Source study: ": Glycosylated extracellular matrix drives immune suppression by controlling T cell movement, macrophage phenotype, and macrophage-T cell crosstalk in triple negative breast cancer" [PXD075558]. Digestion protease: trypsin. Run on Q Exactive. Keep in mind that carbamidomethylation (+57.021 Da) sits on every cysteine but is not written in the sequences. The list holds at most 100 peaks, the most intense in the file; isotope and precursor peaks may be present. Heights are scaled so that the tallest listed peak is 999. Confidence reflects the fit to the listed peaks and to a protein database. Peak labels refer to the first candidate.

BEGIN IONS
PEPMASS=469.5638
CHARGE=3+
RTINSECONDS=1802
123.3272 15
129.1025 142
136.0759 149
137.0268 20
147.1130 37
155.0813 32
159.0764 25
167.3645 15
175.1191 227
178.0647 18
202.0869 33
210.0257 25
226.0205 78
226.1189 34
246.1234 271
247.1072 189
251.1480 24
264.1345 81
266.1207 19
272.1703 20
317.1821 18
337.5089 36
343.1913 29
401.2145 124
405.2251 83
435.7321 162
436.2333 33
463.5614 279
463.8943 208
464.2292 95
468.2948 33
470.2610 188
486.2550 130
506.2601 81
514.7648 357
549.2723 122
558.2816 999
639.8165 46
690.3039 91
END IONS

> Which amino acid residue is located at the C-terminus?
R, that is, arginine.

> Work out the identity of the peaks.
ion	m/z
y1 +R	175.1191
y3 +PE	401.2145
y5++ +QR	343.1913
y7++ +GQ	435.7321
y8++ +T	486.2550
y9++ +G	514.7648
y10++ +S	558.2816
y11++ +Y	639.8165
y10-H2O++	549.2723
a2	264.1345
prec-H2O+++	463.5614
int. GT	159.0764
imm. Y	136.0759
y7++ iso1	436.2333
prec-H2O+++ iso1	463.8943
prec-H2O+++ iso2	464.2292

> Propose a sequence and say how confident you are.
QYSGTGQQRPER, 99%

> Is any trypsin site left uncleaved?
None were missed.

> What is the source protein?
Collagen alpha-1(VI) chain (COL6A1, P12109), residues 877 to 888.

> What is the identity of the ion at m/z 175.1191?
m/z 175.1191 is y1: the last residue (R), charge 1+.